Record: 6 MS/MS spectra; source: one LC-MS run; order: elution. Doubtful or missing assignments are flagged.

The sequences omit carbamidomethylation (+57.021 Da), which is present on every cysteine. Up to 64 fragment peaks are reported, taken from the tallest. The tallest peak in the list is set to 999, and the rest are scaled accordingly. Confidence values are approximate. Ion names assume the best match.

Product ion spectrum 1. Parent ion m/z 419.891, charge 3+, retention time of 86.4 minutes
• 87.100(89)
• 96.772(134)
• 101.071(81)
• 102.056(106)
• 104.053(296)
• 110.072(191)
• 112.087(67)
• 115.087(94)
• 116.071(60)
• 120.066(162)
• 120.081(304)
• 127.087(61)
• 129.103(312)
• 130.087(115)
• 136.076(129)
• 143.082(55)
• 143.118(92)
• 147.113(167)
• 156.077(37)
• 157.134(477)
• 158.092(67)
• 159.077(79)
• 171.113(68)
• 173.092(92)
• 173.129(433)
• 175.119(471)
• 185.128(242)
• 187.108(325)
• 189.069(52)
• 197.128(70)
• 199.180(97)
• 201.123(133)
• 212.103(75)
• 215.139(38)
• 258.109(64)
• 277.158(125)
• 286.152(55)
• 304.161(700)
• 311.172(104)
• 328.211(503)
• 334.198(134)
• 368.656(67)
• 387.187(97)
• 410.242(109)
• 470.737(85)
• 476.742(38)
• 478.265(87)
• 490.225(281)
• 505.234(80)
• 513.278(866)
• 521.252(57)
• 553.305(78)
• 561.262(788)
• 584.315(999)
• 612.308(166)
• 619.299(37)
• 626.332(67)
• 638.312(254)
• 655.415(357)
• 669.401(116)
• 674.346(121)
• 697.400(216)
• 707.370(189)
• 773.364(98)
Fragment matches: y1 (175.12), y2 (304.16), y4 (490.23), y5 (561.26), y6 (674.35), b4 (513.28), b5 (584.32), b6 (697.40), y1-NH3 (158.09), y2-H2O (286.15), b2-NH3++ (127.09), a6 (669.40), internal-AAD (258.11), Imm-Q (101.07), Imm-E (102.06), Imm-R-NH3 (112.09)
Best candidate: RLQDAIAADER
Confidence: 98%
Calculated mass: 1256.6473 Da; Matched intensity: 41%

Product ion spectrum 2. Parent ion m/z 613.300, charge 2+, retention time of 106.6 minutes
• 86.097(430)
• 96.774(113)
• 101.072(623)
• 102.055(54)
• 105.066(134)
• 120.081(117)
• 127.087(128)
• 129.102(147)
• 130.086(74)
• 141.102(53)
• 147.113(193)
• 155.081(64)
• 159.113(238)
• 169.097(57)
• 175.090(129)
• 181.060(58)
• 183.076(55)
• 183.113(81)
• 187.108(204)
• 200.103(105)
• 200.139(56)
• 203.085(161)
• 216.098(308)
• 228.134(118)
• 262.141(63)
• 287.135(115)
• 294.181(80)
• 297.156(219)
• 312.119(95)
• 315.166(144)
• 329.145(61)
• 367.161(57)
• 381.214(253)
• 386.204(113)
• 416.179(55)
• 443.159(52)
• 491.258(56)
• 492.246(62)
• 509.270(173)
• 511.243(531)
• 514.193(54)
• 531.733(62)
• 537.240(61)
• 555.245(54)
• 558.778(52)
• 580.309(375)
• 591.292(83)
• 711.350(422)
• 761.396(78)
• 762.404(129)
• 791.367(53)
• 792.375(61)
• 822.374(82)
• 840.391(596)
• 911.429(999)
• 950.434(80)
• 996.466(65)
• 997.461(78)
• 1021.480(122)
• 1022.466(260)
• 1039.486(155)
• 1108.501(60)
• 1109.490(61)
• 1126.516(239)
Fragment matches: none made
Best candidate: none found

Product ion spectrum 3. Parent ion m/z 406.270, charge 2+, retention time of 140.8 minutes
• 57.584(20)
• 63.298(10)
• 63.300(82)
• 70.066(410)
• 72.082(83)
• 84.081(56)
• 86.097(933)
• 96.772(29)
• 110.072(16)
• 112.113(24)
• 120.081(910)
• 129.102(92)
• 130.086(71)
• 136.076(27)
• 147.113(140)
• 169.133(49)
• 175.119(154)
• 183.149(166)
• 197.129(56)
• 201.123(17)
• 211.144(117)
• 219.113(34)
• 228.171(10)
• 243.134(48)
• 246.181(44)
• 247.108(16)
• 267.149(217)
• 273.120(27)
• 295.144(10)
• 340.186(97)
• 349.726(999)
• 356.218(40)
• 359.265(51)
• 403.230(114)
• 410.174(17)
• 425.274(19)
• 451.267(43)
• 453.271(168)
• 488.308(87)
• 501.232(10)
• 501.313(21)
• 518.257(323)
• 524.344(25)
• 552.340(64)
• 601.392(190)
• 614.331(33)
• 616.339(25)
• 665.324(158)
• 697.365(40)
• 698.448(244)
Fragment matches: none made
Best candidate: no reliable match

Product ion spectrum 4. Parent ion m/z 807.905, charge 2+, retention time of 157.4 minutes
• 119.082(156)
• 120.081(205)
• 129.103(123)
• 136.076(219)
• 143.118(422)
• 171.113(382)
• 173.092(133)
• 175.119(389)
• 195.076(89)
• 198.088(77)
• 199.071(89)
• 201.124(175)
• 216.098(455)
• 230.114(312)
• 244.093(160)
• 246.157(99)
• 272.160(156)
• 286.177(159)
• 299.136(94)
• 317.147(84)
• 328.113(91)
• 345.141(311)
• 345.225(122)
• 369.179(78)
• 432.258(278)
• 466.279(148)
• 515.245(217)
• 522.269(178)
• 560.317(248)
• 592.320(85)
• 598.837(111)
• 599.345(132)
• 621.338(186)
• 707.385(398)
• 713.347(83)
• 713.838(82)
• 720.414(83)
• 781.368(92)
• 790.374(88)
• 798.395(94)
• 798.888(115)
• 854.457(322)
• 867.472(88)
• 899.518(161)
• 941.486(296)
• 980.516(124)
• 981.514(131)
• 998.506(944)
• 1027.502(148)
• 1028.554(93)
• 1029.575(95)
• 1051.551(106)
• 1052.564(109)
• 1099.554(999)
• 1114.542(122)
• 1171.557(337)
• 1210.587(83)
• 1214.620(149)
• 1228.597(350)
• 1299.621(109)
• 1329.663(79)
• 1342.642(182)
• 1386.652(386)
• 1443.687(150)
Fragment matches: none made
Best candidate: none found

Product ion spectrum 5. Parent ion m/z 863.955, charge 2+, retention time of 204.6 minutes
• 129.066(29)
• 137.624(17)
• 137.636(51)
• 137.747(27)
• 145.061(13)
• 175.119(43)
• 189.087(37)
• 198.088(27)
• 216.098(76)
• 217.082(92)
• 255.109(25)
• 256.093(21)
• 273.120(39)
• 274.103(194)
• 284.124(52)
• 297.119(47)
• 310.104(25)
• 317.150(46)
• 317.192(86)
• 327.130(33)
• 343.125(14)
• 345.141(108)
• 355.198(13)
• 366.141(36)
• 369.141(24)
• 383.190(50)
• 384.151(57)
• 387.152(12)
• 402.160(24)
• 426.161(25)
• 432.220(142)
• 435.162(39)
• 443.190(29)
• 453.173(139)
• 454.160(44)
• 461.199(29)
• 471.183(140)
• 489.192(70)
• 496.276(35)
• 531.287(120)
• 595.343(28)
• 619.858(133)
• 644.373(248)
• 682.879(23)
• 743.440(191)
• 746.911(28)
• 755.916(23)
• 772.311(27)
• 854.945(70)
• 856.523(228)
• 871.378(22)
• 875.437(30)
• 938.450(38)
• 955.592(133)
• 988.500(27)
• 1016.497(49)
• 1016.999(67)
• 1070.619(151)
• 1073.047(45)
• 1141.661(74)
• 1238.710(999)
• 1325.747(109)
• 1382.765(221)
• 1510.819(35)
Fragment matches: none made
Best candidate: no peptide assigned

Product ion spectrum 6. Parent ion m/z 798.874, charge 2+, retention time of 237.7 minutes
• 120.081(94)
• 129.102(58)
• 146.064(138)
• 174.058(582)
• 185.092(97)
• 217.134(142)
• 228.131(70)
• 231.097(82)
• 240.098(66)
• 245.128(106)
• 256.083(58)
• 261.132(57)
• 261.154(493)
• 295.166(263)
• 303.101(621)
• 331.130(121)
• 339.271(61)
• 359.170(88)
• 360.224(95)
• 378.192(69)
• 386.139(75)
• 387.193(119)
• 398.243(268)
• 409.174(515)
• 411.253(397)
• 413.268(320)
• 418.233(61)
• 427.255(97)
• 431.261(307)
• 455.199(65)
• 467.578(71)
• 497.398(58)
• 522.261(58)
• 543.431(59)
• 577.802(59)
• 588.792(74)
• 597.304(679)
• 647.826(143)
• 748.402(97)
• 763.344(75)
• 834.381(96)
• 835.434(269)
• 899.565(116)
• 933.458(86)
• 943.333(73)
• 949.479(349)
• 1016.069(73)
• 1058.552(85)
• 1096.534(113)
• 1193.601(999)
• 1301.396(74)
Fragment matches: none made
Best candidate: no confident match

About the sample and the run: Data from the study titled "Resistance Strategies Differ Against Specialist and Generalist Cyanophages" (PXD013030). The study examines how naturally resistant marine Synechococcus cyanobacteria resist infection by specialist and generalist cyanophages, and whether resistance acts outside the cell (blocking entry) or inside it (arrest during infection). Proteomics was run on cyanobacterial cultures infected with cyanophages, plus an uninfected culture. Experimental condition: organism: Synechococcus; treatment: cyanophage infection. Digested with trypsin. Spectra were recorded on Q Exactive using HCD fragmentation.